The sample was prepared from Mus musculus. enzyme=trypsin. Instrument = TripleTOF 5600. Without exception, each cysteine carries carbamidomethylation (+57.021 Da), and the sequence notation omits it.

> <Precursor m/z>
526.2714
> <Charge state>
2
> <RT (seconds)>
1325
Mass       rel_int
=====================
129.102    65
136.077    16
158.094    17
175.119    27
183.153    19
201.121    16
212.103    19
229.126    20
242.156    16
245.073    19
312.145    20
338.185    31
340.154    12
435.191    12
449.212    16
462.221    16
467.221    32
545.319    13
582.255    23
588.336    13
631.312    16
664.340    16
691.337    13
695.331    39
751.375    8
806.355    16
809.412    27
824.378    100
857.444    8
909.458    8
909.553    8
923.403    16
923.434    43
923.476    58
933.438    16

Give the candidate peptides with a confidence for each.
1. KVELDEYR, 99%

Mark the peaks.
824.38 = y6, 923.43 = y7, 695.33 = y5, 467.22 = y3, 338.19 = y2, 175.12 = y1, 582.26 = y4, 245.07 = DE internal, 158.09 = y1-NH3, 449.21 = y3-H2O, 136.08 = Y immonium, 462.22 = y7^2, 806.36 = y6-H2O